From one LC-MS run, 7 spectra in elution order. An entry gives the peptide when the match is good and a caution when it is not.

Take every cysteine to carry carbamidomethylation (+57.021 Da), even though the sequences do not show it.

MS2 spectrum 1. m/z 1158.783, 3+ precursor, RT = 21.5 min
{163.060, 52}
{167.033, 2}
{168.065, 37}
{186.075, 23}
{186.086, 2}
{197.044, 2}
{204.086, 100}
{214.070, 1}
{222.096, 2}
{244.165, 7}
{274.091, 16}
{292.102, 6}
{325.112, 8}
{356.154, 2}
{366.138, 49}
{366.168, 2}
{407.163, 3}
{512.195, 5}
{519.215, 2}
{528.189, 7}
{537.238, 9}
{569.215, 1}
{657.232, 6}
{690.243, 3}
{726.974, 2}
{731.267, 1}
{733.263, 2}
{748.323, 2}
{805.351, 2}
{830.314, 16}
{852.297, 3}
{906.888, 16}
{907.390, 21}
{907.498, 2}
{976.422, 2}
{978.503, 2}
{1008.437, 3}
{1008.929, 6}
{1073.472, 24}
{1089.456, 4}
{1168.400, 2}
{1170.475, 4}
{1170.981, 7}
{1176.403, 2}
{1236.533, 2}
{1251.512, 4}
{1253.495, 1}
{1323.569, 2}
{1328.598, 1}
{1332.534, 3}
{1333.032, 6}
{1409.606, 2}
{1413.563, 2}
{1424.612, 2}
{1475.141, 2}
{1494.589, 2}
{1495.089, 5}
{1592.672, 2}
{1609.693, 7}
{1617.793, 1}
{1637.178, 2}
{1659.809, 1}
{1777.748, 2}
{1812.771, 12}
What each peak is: 244.165 -> y2 +PK | 748.323 -> y6 | 976.422 -> y8 +PM | 1073.472 -> y9 +P | 1236.533 -> y10 +Y | 1323.569 -> y11 +S | 1424.612 -> y12 +T | 186.086 -> b2 +NA | 1251.512 -> b11 | 356.154 -> b4-H2O | 519.215 -> b5-H2O | 168.065 -> HexNAc-2H2O | 186.075 -> HexNAc-H2O | 204.086 -> HexNAc | 366.138 -> HexHexNAc | 528.189 -> Hex2HexNAc | 805.351 -> Y0(2+) | 906.888 -> Y1(2+) | 1008.437 -> Y2(2+) | 1089.456 -> Y3(2+) | 1170.475 -> Y4(2+) | 1609.693 -> Y0 | 1812.771 -> Y1 | 733.263 -> internal-PMCTQD | 907.390 -> Y1(2+)+i | 1170.981 -> Y4(2+)+i
Interpretation: NATSYPPMCTQDPK carrying about 1865 Da of N-glycan of unsettled composition (good)

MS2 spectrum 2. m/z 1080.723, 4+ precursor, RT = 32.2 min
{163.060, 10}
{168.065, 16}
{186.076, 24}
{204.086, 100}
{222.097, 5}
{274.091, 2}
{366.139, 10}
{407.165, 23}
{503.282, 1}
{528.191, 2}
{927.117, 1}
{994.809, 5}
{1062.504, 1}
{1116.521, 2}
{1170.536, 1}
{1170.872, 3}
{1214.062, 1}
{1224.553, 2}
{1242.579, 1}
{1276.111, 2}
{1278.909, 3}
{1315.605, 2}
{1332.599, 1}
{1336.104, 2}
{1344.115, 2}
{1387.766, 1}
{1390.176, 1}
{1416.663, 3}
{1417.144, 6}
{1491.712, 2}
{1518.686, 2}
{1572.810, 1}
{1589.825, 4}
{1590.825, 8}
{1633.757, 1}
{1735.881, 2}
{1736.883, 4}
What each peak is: -
Interpretation: no confident match

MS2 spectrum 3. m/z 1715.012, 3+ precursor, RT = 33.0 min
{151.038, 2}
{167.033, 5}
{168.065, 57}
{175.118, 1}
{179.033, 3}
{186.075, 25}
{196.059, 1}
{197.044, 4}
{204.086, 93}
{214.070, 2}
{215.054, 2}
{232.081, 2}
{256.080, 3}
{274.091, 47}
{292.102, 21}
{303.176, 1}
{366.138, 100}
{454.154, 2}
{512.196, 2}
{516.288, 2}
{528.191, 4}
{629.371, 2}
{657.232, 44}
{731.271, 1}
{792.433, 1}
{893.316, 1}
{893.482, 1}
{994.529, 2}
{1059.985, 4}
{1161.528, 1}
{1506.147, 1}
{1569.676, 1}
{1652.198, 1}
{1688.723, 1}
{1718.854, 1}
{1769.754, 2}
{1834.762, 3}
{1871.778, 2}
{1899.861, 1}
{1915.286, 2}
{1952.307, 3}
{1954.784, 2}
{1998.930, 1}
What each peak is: 175.118 -> y1 +R | 303.176 -> y2 +Q | 516.288 -> y4 +NV | 629.371 -> y5 +L | 792.433 -> y6 +Y | 893.482 -> y7 +T | 994.529 -> y8 +T | 168.065 -> HexNAc-2H2O | 186.075 -> HexNAc-H2O | 204.086 -> HexNAc | 274.091 -> NeuAc-H2O | 292.102 -> NeuAc | 366.138 -> HexHexNAc | 512.196 -> HexHexNAcFuc | 528.191 -> Hex2HexNAc | 657.232 -> HexHexNAcNeuAc | 1059.985 -> Y1(2+) | 1161.528 -> Y2(2+)
Interpretation: QDQCIYNTTYLNVQR plus an N-glycan near 3227 Da; its composition is open (good)

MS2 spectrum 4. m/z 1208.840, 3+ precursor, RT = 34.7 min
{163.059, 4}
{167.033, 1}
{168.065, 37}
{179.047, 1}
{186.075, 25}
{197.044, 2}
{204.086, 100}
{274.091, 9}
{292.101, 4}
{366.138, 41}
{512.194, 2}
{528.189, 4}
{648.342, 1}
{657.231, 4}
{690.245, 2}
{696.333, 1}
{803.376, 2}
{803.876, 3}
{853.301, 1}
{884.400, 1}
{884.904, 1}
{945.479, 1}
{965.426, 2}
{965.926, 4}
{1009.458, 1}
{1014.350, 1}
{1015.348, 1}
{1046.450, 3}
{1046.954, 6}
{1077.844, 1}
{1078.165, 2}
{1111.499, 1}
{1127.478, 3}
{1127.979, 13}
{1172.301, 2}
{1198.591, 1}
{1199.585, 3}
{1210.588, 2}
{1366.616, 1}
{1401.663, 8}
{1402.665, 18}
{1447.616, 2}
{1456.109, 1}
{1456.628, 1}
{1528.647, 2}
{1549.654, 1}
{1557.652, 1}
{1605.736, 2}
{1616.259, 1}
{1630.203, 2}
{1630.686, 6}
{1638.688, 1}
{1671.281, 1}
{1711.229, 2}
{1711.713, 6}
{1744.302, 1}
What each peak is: -
Interpretation: no peptide assigned

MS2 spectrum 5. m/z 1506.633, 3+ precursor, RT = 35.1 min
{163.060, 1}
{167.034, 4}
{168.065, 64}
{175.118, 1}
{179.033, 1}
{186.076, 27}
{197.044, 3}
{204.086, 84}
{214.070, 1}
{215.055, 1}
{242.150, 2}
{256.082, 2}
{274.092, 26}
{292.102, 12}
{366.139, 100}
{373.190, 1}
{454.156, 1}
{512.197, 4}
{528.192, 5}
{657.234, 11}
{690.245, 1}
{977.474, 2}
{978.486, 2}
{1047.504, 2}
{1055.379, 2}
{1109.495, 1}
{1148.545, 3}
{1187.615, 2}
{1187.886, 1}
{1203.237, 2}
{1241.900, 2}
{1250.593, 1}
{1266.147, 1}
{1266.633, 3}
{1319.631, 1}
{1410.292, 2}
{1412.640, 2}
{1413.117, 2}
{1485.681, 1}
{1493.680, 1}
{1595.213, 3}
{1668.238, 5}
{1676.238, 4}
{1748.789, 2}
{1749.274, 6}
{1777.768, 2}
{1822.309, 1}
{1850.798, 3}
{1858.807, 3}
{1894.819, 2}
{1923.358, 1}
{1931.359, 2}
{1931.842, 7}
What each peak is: -
Interpretation: unknown

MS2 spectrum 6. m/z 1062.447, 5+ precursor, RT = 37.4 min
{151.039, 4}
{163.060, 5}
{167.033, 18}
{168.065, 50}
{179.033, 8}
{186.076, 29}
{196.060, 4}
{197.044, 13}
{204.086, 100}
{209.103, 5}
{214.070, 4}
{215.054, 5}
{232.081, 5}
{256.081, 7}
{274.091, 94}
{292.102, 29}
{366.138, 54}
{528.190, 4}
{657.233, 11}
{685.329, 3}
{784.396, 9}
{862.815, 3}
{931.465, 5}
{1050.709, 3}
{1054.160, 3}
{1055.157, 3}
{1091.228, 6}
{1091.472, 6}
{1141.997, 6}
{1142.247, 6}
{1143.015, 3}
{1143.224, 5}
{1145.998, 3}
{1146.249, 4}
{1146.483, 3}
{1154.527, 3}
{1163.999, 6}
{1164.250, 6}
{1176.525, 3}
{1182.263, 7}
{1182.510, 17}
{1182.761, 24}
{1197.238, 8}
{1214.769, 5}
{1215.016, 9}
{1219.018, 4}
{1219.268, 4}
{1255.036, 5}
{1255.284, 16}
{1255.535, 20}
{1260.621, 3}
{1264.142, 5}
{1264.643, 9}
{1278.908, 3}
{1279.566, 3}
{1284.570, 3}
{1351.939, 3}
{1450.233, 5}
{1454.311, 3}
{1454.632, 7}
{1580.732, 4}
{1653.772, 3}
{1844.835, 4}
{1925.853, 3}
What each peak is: 1154.527 -> y10 | 209.103 -> b2 +HA | 685.329 -> b6 | 784.396 -> b7 +V | 931.465 -> b8 +F | 1260.621 -> b11 +LTD | 168.065 -> HexNAc-2H2O | 186.076 -> HexNAc-H2O | 204.086 -> HexNAc | 274.091 -> NeuAc-H2O | 292.102 -> NeuAc | 366.138 -> HexHexNAc | 528.190 -> Hex2HexNAc | 657.233 -> HexHexNAcNeuAc | 1054.160 -> Y1(3+) | 1580.732 -> Y1(2+) | 1653.772 -> Y1+Fuc(2+)
Interpretation: HAELSFVFLTDGVTGN[Glycan:HexNAc4Hex5Fuc1NeuAc2]DSLHESAHSMR (good)
Share of listed intensity explained: 57%

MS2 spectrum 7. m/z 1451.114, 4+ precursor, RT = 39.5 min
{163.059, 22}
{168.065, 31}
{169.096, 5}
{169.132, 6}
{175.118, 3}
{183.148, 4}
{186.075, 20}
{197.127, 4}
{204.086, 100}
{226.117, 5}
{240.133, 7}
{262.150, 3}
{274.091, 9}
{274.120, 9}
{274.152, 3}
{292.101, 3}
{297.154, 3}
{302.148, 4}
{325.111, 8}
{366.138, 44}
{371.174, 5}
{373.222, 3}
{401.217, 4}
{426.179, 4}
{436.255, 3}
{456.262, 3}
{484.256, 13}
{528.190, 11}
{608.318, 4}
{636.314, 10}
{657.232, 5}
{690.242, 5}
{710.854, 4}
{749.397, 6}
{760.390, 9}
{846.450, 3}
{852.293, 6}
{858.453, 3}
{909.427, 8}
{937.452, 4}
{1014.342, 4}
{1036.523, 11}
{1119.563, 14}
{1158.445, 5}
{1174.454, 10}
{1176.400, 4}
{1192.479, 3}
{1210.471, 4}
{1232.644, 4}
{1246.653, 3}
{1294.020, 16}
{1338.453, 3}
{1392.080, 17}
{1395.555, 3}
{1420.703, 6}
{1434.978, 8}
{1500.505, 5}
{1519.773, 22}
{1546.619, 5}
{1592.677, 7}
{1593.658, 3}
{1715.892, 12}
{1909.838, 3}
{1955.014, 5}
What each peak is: -
Interpretation: unknown

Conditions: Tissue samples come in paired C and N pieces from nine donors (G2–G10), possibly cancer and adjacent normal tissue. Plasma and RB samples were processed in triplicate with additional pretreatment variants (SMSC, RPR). Protease: trypsin. Fragmentation by HCD.